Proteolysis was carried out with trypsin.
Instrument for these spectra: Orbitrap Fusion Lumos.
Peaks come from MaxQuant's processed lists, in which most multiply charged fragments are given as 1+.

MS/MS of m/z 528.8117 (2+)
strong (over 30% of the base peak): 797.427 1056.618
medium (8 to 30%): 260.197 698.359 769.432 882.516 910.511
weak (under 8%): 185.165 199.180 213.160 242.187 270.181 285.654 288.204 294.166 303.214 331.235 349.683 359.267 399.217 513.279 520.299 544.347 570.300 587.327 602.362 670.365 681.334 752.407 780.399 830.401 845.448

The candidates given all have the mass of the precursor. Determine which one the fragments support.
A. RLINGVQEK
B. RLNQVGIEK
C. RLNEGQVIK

Select C (RLNEGQVIK). In terms of matched b and y ions, the counts are 1 for A, 1 for B and 11 for C.

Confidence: 99%
Explained peaks:
185.165  int(VI-CO)
213.160  int(VI)
242.187  y2-H2O
260.197  y2
285.654  b5(2+)
349.683  b6(2+)
359.267  y3
399.217  b7(2+)
513.279  b4
520.299  precursor-NH3(2+)
544.347  y5
570.300  b5
670.365  a6
681.334  b6-NH3
698.359  b6
769.432  a7
780.399  b7-NH3
797.427  b7
882.516  a8
910.511  b8
1056.618  precursor